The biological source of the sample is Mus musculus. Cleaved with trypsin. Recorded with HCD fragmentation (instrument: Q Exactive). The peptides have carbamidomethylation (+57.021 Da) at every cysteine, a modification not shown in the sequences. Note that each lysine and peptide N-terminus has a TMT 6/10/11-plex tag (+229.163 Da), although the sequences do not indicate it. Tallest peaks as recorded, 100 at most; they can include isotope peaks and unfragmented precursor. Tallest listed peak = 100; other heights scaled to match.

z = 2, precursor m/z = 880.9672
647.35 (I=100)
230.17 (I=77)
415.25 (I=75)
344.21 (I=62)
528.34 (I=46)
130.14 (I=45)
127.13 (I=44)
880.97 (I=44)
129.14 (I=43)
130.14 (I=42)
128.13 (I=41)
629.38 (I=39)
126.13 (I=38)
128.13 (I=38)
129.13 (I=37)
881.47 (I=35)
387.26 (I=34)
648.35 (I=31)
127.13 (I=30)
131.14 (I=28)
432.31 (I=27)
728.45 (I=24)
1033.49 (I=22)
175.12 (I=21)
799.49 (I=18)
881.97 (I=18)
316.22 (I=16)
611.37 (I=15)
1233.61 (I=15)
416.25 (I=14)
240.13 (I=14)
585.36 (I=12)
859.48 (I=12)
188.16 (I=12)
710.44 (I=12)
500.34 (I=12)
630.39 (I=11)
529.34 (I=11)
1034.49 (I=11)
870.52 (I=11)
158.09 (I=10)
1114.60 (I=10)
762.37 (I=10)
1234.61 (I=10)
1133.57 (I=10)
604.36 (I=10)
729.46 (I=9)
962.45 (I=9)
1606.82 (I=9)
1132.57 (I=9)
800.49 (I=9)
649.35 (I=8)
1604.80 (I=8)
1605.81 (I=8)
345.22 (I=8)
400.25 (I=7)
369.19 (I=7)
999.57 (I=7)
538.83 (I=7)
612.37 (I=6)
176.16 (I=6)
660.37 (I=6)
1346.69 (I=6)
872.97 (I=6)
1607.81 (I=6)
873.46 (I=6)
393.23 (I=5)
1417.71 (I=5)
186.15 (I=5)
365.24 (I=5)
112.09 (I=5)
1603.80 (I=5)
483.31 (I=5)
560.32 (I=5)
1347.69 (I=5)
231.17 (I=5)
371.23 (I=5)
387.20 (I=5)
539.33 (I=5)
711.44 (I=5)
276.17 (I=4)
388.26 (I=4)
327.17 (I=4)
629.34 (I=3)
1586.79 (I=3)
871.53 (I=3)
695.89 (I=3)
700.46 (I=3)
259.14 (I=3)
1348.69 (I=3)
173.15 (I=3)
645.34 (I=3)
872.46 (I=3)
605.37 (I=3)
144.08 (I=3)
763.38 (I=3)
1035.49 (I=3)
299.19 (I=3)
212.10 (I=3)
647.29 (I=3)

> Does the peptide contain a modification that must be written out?
No, nothing to report.

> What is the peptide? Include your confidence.
NALTVAAEDSGVQTR
Est. probability: 0.90

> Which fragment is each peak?
R-NH3 immonium (112.09) | tag reporter (126.13) | tag reporter (127.13) | tag reporter (127.13) | tag reporter (128.13) | tag reporter (128.13) | tag reporter (129.13) | tag reporter (129.14) | tag reporter (130.14) | tag reporter (130.14) | tag reporter (131.14) | y1-NH3 (158.09) | y1 (175.12) | tag ion (230.17) | tag ion 13C (231.17) | y2-NH3 (259.14) | y2 (276.17) | a1 (316.22) | b1 (344.21) | b1 13C (345.22) | y3-NH3 (387.20) | a2 (387.26) | a2 13C (388.26) | b2 (415.25) | b2 13C (416.25) | a3 (500.34) | b3 (528.34) | b3 13C (529.34) | y5 (560.32) | b4-H2O (611.37) | b4-H2O 13C (612.37) | y6-H2O (629.34) | b4 (629.38) | b4 13C (630.39) | y6 (647.35) | y6 13C (648.35) | y6 13C2 (649.35) | a5 (700.46) | b5-H2O (710.44) | b5-H2O 13C (711.44) | b5 (728.45) | b5 13C (729.46) | y7 (762.37) | y7 13C (763.38) | b6 (799.49) | b6 13C (800.49) | b7 (870.52) | b7 13C (871.53) | precursor-NH3(2+) (872.46) | precursor(2+) (880.97) | precursor(2+) 13C (881.47) | precursor(2+) 13C2 (881.97) | y9 (962.45) | b8 (999.57) | y10 (1033.49) | y10 13C (1034.49) | y10 13C2 (1035.49) | b9 (1114.60) | y11 (1132.57) | y11 13C (1133.57) | y12 (1233.61) | y12 13C (1234.61) | y13 (1346.69) | y13 13C (1347.69) | y13 13C2 (1348.69)

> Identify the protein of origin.
Supervillin (Svil, Q8K4L3), residues 911 to 925.

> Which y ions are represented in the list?
y1, y2, y5, y6, y7, y9, y10, y11, y12 and y13.

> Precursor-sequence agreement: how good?
The expected m/z is 880.9706, making the error -3.9 ppm.

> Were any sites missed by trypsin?
Missed sites: 0.